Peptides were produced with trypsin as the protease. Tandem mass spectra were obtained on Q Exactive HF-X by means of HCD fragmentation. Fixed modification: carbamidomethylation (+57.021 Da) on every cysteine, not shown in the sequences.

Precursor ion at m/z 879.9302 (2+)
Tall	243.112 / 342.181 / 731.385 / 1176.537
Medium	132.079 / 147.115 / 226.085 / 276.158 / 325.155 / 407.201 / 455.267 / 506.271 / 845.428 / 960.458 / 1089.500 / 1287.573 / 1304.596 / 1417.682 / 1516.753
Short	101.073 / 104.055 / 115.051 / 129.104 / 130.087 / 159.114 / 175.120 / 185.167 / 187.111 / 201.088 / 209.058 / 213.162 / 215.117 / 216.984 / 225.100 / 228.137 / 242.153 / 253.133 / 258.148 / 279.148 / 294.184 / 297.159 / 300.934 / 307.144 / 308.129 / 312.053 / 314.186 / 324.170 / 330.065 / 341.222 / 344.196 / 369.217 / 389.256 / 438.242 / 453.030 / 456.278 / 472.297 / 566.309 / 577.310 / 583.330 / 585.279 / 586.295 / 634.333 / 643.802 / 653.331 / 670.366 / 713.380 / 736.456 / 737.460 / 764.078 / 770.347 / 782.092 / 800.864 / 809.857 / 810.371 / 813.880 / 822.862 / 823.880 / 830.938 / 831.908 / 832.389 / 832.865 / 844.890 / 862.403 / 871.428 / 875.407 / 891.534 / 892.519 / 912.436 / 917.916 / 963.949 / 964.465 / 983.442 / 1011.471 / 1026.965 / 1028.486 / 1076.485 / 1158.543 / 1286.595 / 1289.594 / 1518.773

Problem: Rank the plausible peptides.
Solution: NQVLQSEDNPGAVMEK
Chance of being right: 0.99
Lower-ranked matches: none close

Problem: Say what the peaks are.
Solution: b_2 (243.112), b_3 (342.181), y_7 (731.385), y_11 (1176.537), y_13 (1417.682), y_3 (407.201), b_2-NH3 (226.085), y_12 (1304.596), b_4 (455.267), y_12-NH3 (1287.573), b_3-NH3 (325.155), y_4 (506.271), y_8 (845.428), y_10 (1089.500), y_14 (1516.753), y_9 (960.458), y_1 (147.115), y_2 (276.158), y_12-H2O (1286.595), internal QVL (341.222), b_4-NH3 (438.242), b_5 (583.330), a_3 (314.186), y_2-H2O (258.148), Imm-M (104.055), internal LQ (242.153), y_5 (577.310), y_6 (634.333), y_1-H2O (129.104), internal QV (228.137), internal PGAVME (585.279), b_9 (1028.486), a_2 (215.117), Imm-Q (101.073), y_1-NH3 (130.087), internal VL (213.162), y_7-H2O (713.380), y_12-H2O 2+ (643.802), internal VL-CO (185.167), b_6 (670.366), b_6-NH3 (653.331), b_3-H2O (324.170), b_2-H2O (225.100)

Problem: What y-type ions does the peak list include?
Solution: y1, y2, y3, y4, y5, y6, y7, y8, y9, y10, y11, y12, y13 and y14.

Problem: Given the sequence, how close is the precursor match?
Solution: The mass error is +11.6 ppm, as the calculated m/z is 879.9200.

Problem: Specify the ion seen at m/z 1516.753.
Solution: The signal at m/z 1516.753 corresponds to y_14, namely the last 14 residues (VLQSEDNPGAVMEK), charge 1+.

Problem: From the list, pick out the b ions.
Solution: b2, b3, b4, b5, b6 and b9.